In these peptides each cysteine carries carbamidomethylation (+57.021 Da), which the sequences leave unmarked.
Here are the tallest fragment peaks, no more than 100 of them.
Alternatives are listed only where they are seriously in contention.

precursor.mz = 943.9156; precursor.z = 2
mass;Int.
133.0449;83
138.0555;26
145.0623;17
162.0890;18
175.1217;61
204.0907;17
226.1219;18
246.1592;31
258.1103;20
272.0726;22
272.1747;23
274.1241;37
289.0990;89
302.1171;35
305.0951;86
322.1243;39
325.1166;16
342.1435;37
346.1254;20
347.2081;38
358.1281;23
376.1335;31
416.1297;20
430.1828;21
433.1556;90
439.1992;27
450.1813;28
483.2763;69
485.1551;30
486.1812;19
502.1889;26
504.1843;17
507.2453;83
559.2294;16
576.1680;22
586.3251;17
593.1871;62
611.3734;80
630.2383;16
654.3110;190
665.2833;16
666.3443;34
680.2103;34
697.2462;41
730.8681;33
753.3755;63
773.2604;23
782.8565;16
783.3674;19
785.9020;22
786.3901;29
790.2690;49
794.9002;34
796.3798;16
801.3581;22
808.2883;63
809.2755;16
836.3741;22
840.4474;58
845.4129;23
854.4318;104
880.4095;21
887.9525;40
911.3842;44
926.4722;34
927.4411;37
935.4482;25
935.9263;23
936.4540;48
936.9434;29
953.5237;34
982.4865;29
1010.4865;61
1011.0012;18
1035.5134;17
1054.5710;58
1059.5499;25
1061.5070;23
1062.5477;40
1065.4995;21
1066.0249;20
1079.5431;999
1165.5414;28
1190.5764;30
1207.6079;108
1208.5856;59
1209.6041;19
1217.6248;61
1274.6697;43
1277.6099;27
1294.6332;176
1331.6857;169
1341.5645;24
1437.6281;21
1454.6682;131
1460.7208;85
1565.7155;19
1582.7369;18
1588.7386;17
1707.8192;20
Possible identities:
* SGCQCSQPQTVFCTAR [0.99]
Molecular formula: C74H119N25O27S3; Calculated mass: 1885.7869 Da; Bond coverage: 14 of 15; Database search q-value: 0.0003; Protein: Vasorin (VASN, Q6EMK4); Organism: Homo sapiens; Residues whose order the peaks leave open: S1-G2
Assignments:
175.1217  y1
246.1592  y2
347.2081  y3
507.2453  y4
654.3110  y5
753.3755  y6
854.4318  y7
982.4865  y8
1079.5431  y9
1207.6079  y10
1294.6332  y11
1454.6682  y12
1582.7369  y13
145.0623  b2
305.0951  b3
433.1556  b4
593.1871  b5
808.2883  b7
1190.5764  y10-NH3
1277.6099  y11-NH3
1437.6281  y12-NH3
1565.7155  y13-NH3
782.8565  y13-H2O 2+
416.1297  b4-NH3
576.1680  b5-NH3
790.2690  b7-H2O
226.1219  internal QP
289.0990  internal CQ
376.1335  internal QCS
133.0449  imm C(cam)

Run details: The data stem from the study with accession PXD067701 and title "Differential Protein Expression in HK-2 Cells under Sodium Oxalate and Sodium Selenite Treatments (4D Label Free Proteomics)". The material is from Homo sapiens. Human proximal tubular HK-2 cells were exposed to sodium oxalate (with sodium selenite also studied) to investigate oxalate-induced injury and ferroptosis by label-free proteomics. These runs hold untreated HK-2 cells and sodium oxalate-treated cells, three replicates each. Sample conditions: strain: HK-2; material: cells. Proteins were proteolysed with trypsin. Spectra were recorded on Q Exactive using HCD fragmentation.